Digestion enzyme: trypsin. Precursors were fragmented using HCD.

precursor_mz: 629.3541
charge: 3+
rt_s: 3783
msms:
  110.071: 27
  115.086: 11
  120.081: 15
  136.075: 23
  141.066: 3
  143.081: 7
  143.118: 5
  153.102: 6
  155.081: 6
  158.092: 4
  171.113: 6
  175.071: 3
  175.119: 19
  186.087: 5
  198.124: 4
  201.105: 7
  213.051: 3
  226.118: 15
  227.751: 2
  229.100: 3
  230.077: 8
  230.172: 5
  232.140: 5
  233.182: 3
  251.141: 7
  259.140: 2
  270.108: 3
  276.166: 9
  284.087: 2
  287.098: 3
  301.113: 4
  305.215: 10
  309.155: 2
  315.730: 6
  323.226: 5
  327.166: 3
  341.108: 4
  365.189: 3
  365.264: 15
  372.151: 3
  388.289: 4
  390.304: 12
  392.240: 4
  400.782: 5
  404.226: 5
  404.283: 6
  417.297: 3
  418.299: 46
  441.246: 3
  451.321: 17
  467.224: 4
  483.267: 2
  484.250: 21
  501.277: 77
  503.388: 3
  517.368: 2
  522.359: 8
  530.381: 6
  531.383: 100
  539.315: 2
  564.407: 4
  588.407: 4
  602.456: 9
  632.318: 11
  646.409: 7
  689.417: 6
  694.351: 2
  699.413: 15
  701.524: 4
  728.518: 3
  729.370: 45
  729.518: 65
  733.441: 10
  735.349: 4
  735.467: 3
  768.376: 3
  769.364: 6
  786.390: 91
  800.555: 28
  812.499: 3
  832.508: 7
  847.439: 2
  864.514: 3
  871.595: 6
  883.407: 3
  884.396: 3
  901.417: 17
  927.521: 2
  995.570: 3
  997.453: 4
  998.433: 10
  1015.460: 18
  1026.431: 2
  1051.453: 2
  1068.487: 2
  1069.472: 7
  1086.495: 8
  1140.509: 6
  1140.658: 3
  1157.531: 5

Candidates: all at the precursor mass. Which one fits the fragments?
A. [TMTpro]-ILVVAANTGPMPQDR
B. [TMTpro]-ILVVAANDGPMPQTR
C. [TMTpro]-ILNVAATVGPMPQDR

Option B. Counting the matched b and y ions gives 10 for A, 18 for B and 3 for C.

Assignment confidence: 0.99
Fragment assignments: 175.12 [y1]; 276.17 [y2]; 404.23 [y3]; 501.28 [y4]; 251.14 [y4(2+)]; 632.32 [y5]; 729.37 [y6]; 365.19 [y6(2+)]; 786.39 [y7]; 901.42 [y8]; 1015.46 [y9]; 1086.50 [y10]; 1157.53 [y11]; 418.30 [b1]; 531.38 [b2]; 729.52 [b4]; 800.56 [b5]; 871.60 [b6]; 158.09 [y1-NH3]; 259.14 [y2-NH3]; 483.27 [y4-H2O]; 484.25 [y4-NH3]; 768.38 [y7-H2O]; 769.36 [y7-NH3]; 883.41 [y8-H2O]; 884.40 [y8-NH3]; 997.45 [y9-H2O]; 998.43 [y9-NH3]; 1068.49 [y10-H2O]; 1069.47 [y10-NH3]; 1140.51 [y11-NH3]; 1140.66 [b9-NH3]; 390.30 [a1]; 503.39 [a2]; 602.46 [a3]; 701.52 [a4]; 115.09 [internal AA-CO]; 143.08 [internal AA]; 143.12 [internal VA-CO]; 155.08 [internal GP]; 171.11 [internal VA]; 186.09 [internal AN]; 198.12 [internal PQ-CO]; 201.11 [internal PM-CO]; 226.12 [internal PQ]; 229.10 [internal PM]; 230.08 [internal ND]; 270.11 [internal DGP]; 287.10 [internal NDG]; 301.11 [internal AND]; 309.16 [internal PQT-H2O]; 327.17 [internal PQT]; 372.15 [internal AAND]; 305.22 [cleaved tag]